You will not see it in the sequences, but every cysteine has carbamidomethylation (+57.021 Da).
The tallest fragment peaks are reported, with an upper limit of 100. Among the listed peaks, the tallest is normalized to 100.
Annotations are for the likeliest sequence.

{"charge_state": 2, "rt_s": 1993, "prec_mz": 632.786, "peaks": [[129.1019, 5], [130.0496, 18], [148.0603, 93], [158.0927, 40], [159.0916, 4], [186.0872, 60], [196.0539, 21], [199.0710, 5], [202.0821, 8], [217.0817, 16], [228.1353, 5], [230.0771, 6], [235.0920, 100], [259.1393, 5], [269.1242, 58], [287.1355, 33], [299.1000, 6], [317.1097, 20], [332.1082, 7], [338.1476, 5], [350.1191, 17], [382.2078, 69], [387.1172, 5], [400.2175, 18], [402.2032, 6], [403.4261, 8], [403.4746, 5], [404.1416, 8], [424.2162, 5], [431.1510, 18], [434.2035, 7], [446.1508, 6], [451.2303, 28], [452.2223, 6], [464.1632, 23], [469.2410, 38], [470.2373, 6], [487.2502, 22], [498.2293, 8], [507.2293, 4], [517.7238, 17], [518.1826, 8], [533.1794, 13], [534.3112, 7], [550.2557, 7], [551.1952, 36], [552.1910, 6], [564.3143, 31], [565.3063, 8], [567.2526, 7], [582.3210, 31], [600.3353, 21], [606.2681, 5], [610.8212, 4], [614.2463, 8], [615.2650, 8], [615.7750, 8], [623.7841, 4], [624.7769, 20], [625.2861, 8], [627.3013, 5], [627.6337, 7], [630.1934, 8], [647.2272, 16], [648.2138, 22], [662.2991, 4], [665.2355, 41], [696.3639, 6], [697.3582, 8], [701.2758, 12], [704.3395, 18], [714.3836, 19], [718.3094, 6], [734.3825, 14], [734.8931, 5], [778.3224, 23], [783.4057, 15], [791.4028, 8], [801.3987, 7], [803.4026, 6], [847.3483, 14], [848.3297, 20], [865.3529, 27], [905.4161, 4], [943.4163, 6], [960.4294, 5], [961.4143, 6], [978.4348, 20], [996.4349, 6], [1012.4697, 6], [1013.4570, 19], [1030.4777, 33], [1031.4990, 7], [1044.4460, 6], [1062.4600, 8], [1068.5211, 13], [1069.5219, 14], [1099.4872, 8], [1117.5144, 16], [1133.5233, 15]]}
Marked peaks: {"y1": 148.0603, "y2": 235.0920, "y3": 350.1191, "y4": 464.1632, "y5": 551.1952, "y6": 665.2355, "y7": 778.3224, "y8": 865.3529, "y9": 978.4348, "b2": 186.0872, "b3": 287.1355, "b4": 400.2175, "b5": 487.2502, "b6": 600.3353, "b7": 714.3836, "b8": 801.3987, "b10": 1030.4777, "b11": 1117.5144, "y1-H2O": 130.0496, "y2-H2O": 217.0817, "y3-H2O": 332.1082, "y4-H2O": 446.1508, "y5-H2O": 533.1794, "y6-H2O": 647.2272, "y6-NH3": 648.2138, "y8-H2O": 847.3483, "y8-NH3": 848.3297, "y9-H2O": 960.4294, "y9-NH3": 961.4143, "y10-NH3": 1062.4600, "b3-H2O": 269.1242, "b4-H2O": 382.2078, "b5-H2O": 469.2410, "b6-H2O": 582.3210, "b7-H2O": 696.3639, "b7-NH3": 697.3582, "b8-H2O": 783.4057, "b10-H2O": 1012.4697, "b10-NH3": 1013.4570, "b11-H2O": 1099.4872, "a2": 158.0927, "a3": 259.1393, "precursor-H2O 2+": 623.7841, "int NS": 202.0821, "int LN": 228.1353, "int ND": 230.0771, "int SND-H2O": 299.1000, "int SND": 317.1097, "int SNDS": 404.1416, "int NSND": 431.1510}
Possible sequences:
1) NATLSLNSNDSE, 99%
Modified residues: none | Elemental formula: C49H81N15O24 | Monoisotopic mass: 1263.5579 Da | Share of listed intensity explained: 72% | Cleavages seen: 10 of 11 | From protein: Advillin (AVIL, O75366) | Protein positions: 744-755

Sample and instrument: The sample under study is from Homo sapiens. Fragmentation: HCD.